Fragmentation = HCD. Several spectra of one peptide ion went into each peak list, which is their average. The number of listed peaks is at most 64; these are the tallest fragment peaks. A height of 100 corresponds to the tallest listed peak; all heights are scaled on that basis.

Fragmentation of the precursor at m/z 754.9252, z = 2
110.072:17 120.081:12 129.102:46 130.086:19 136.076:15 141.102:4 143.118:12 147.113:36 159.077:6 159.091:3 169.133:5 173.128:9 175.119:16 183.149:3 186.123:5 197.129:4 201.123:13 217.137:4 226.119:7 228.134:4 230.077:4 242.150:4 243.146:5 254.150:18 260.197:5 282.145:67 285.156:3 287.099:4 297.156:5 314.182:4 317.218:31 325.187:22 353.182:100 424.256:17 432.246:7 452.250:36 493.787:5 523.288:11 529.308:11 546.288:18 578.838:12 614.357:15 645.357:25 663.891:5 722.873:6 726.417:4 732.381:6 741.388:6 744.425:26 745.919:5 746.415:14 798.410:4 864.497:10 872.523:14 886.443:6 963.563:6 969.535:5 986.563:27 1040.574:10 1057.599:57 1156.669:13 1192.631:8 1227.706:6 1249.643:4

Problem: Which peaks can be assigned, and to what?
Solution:
147.113 → y1
260.197 → y2
317.218 → y3
432.246 → y4
546.288 → y5
645.357 → y6
744.425 → y7
872.523 → y8
986.563 → y9
493.787 → y9²⁺
1057.599 → y10
529.308 → y10²⁺
1156.669 → y11
578.838 → y11²⁺
1227.706 → y12
614.357 → y12²⁺
663.891 → y13²⁺
282.145 → b3
353.182 → b4
452.250 → b5
523.288 → b6
864.497 → b9
963.563 → b10
1192.631 → b12
1249.643 → b13
129.102 → y1-H2O
130.086 → y1-NH3
726.417 → y7-H2O
969.535 → y9-NH3
1040.574 → y10-NH3
254.150 → a3
325.187 → a4
424.256 → a5
745.919 → p-H2O²⁺
746.415 → p-NH3²⁺
230.077 → int. ND
242.150 → int. AVA
243.146 → int. NK
285.156 → int. VAN
287.099 → int. NDG
314.182 → int. ANK

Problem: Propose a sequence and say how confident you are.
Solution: Q[Gln->pyro-Glu]AVAVANKVVNDGIK
Assignment confidence: 0.99

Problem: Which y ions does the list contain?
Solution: y1, y2, y3, y4, y5, y6, y7, y8, y9, y10, y11, y12 and y13.